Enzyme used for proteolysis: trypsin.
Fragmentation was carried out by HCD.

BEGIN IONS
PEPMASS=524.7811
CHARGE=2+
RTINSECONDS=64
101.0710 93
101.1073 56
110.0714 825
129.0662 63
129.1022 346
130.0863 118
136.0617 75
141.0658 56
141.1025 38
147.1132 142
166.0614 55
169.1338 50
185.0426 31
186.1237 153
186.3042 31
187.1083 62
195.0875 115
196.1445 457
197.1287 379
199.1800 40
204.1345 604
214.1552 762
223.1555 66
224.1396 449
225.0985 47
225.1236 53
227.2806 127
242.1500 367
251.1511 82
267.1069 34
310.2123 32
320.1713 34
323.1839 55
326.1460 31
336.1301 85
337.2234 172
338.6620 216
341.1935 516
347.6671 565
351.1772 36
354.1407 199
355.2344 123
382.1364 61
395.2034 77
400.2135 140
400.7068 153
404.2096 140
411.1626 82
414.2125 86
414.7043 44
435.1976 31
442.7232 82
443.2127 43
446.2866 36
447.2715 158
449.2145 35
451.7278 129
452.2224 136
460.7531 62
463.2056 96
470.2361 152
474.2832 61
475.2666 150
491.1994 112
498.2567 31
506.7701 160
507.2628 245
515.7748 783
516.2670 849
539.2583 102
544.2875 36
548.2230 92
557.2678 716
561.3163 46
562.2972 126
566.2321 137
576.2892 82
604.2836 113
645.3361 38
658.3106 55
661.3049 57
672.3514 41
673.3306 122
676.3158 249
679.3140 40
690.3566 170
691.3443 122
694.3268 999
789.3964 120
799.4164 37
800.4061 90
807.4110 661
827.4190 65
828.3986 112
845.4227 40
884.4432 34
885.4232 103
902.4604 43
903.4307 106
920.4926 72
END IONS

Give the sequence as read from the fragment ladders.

The neutral mass calculated from the precursor m/z 524.7811 and charge 2+ is 1047.548 Da.

y series, read from the C-terminus, beginning at water plus a proton (19.018):
y1 147.1132: +128.0954 = K
y2 204.1345: +57.0213 = G
y3 341.1935: +137.0590 = H
y4 470.2361: +129.0426 = E
y5 557.2678: +87.0317 = S
y6 694.3268: +137.0590 = H
y7 807.4110: +113.0842 = L/I
y8 920.4926: +113.0816 = L/I
Subtracting the last y ion from MH+: 128.06 = Q

Here is the b series, read from the N-terminus and starting from a proton (1.007):
b2 242.1500: +241.1427 = possibly L/I + Q (order not shown)
b3 355.2344: +113.0844 = L/I
b? 845.4227: +490.1883 = a stretch of undetermined residues
How far from the last b ion to MH+ minus water? 185.12 = possibly G + K (order not shown)

Match = QLIHSEHGK, mass (calc.) = 1047.546 Da. Telling L from I takes more than these masses.

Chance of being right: 0.99
Fragment matches: 147.11 y1, 204.13 y2, 341.19 y3, 470.24 y4, 557.27 y5, 694.33 y6, 347.67 y6++, 807.41 y7, 404.21 y7++, 920.49 y8, 460.75 y8++, 242.15 b2, 355.23 b3, 845.42 b7, 451.73 b8++, 129.10 y1-H2O, 130.09 y1-NH3, 186.12 y2-H2O, 187.11 y2-NH3, 323.18 y3-H2O, 452.22 y4-H2O, 539.26 y5-H2O, 676.32 y6-H2O, 338.66 y6-H2O++, 789.40 y7-H2O, 395.20 y7-H2O++, 224.14 b2-H2O, 225.12 b2-NH3, 337.22 b3-H2O, 474.28 b4-H2O, 475.27 b4-NH3, 561.32 b5-H2O, 562.30 b5-NH3, 690.36 b6-H2O, 691.34 b6-NH3, 827.42 b7-H2O, 828.40 b7-NH3, 414.21 b7-H2O++, 414.70 b7-NH3++, 884.44 b8-H2O, 885.42 b8-NH3, 442.72 b8-H2O++, 443.21 b8-NH3++, 101.07 a1, 214.16 a2, 515.77 prec-H2O++, 516.27 prec-NH3++, 195.09 internal HG, 223.16 internal IH-CO, 225.10 internal HS, 251.15 internal IH, 267.11 internal EH, 336.13 internal HSE-H2O, 354.14 internal HSE, 411.16 internal SEHG, 491.20 internal HSEH, 101.11 Imm-K, 110.07 Imm-H